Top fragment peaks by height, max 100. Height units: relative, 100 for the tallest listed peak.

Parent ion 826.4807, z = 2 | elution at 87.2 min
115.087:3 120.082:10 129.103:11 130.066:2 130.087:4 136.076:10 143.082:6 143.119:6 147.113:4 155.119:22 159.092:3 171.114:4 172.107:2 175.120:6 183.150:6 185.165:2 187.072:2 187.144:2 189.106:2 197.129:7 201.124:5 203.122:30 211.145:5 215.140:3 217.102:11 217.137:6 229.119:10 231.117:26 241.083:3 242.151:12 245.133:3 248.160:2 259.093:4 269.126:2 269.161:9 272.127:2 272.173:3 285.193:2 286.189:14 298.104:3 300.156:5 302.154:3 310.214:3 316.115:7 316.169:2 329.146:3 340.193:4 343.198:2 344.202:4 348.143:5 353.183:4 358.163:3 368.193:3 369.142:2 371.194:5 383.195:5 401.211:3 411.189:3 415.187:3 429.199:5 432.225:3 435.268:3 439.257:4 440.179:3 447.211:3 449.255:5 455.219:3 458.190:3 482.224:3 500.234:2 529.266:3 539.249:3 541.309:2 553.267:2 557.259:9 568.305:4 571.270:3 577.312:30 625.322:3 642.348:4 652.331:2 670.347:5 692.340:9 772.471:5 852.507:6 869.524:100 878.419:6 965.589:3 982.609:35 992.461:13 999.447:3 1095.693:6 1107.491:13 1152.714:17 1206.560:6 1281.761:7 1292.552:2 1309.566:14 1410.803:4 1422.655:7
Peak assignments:
m/z 115.087: a2
m/z 143.082: b2
m/z 172.107: y1-NH3
m/z 242.151: b3
m/z 269.126: int. PGGG
m/z 285.193: y2-NH3
m/z 298.104: int. EEG-H2O
m/z 300.156: int. AVE
m/z 316.115: int. EEG
m/z 343.198: a4
m/z 353.183: b4-H2O
m/z 358.163: int. VEE
m/z 368.193: int. PGGGV
m/z 371.194: b4
m/z 415.187: int. VEEG
m/z 429.199: int. AVEE
m/z 435.268: y9++
m/z 482.224: b5-H2O
m/z 500.234: b5
m/z 529.266: a6
m/z 539.249: b6-H2O
m/z 557.259: b6
m/z 642.348: a7
m/z 652.331: b7-H2O
m/z 670.347: b7
m/z 772.471: y8
m/z 869.524: y9
m/z 965.589: y10-NH3
m/z 982.609: y10
m/z 1095.693: y11
m/z 1152.714: y12
m/z 1281.761: y13
m/z 1410.803: y14
Putative peptide: AAVEEGILPGGGVSLLR[Methyl], 50%
Neutral mass: 1650.947 Da

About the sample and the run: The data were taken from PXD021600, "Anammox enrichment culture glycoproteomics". Species in the dataset: Candidatus Kuenenia stuttgartensis and Candidatus Brocadia sapporoensis. Experimental condition: material: enrichment culture biomass. Proteolysis: trypsin. Data were collected with HCD fragmentation on Q Exactive.